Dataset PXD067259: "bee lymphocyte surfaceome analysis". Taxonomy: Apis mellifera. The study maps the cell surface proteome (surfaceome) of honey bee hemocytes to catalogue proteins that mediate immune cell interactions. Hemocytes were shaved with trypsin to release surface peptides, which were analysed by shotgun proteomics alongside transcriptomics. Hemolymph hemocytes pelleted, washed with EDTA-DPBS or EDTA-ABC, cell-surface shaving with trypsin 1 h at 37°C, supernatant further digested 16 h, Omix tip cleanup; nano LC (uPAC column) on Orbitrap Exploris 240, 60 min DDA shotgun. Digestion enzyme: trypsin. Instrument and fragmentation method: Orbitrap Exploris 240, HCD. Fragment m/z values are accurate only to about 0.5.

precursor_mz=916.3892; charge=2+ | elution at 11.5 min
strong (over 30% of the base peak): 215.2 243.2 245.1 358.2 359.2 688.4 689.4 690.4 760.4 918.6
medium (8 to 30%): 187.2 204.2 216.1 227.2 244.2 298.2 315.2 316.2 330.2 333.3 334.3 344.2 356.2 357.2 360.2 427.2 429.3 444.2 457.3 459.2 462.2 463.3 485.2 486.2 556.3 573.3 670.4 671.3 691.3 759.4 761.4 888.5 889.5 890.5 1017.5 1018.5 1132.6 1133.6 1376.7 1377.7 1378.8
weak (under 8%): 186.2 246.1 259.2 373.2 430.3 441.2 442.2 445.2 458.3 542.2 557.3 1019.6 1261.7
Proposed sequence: IEDVDENEEAPEEEGK (99%)
Formula: C74H114N18O36
Matched intensity: 42%
Backbone bonds with an ion: 10 of 15
Taxon: Apis mellifera
Order taken from the database: I1-E2, D5-N7, P11-E12, G15-K16
Assigned peaks: 186.2 y2-H2O | 187.2 y2-NH3 | 204.2 y2 | 215.2 a2 | 243.2 b2 | 315.2 y3-H2O | 330.2 a3 | 333.3 y3 | 358.2 b3 | 429.3 a4 | 444.2 y4-H2O | 457.3 b4 | 462.2 y4 | 573.3 y5-H2O | 670.4 y6-H2O | 671.3 y6-NH3 | 688.4 y6 | 759.4 y7 | 888.5 y8 | 1017.5 y9